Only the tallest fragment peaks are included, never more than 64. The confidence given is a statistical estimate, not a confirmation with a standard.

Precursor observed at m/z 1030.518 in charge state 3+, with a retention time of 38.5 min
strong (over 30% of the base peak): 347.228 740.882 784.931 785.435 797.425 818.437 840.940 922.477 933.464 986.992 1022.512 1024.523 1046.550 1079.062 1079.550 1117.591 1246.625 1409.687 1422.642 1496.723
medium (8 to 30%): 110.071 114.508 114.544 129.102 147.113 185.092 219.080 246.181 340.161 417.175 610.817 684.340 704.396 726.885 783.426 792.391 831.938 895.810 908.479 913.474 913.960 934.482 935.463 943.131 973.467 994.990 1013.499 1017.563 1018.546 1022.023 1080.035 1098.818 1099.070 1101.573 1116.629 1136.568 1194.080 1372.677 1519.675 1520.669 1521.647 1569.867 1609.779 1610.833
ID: SMAN(deam)GLRELKHELLSYEAIDNGNSVTVK
ID confidence: 0.80
Matched peaks:
b14^2+: 797.425
b18^2+: 1022.512
b17^2+: 986.992
b13^2+: 740.882
y11: 1117.591
b16^2+: 922.477
y9: 933.464
b15^2+: 840.940
y10: 1046.550
y14: 1496.723
b19^2+: 1079.062
y12: 1246.625
precursor-H2O^3+: 1024.523
y8: 818.437
y13: 1409.687
y3: 347.228
b12^2+: 684.340
b10: 1101.573
y1-H2O: 129.102
b20^2+: 1136.568
b11-H2O^2+: 610.817
y1: 147.113
y7: 704.396
b16-H2O^2+: 913.474
y18^2+: 994.990
b9: 973.467
b18-H2O^2+: 1013.499
b16-NH3^2+: 913.960
y2: 246.181
imm H: 110.071
b2: 219.080
b15-H2O^2+: 831.938

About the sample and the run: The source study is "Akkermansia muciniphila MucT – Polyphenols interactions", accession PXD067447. The sample was sourced from Akkermansia muciniphila ATCC BAA-835. Experimental condition: strain: MucT (ATCC BAA-835); material: cells; medium: basal medium; treatment: vehicle control; time: 21 h. The peptides result from digestion with trypsin. Instrument: Orbitrap Exploris 480 (fragmentation by HCD).